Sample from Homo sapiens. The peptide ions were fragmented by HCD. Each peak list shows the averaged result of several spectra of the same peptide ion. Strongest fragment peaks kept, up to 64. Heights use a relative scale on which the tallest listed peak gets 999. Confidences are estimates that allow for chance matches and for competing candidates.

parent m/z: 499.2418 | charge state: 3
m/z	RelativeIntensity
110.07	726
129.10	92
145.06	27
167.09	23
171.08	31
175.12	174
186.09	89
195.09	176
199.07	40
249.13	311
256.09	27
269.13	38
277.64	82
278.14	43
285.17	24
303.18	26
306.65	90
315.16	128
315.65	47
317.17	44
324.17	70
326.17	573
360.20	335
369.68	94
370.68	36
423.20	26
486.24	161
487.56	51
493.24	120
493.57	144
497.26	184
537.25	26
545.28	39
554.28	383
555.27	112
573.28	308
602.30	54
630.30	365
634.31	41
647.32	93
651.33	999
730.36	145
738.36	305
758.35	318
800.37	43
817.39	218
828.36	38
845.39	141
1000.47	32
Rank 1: RQGSGSGQSPGHGQR (confidence 99%)
PTMs: none
Elemental formula: C57H94N26O22
Explained intensity: 91%
Backbone bonds with an ion: 11 of 14
Organism: Homo sapiens
Order not fixed by the main ion series: R1-Q2, G3-G5
Fragment assignments: 110.07 [imm(H)] | 145.06 [int. GS] | 167.09 [int. GH-CO] | 175.12 [y1] | 186.09 [int. QG] | 195.09 [int. GH] | 249.13 [y4++] | 269.13 [y5-NH3++] | 277.64 [y5++] | 278.14 [b6-H2O++] | 285.17 [b2] | 303.18 [y2] | 306.65 [b7-H2O++] | 315.65 [b7++] | 326.17 [y6++] | 360.20 [y3] | 369.68 [y7++] | 370.68 [b8-H2O++] | 423.20 [b9++] | 486.24 [b5] | 493.24 [precursor-H2O+++] | 493.57 [precursor-NH3+++] | 497.26 [y4] | 545.28 [a6] | 554.28 [y5] | 555.27 [y5 M+1] | 573.28 [b6] | 602.30 [a7] | 630.30 [b7] | 634.31 [y6-NH3] | 651.33 [y6] | 730.36 [a8] | 738.36 [y7] | 758.35 [b8] | 817.39 [a9] | 828.36 [b9-NH3] | 845.39 [b9]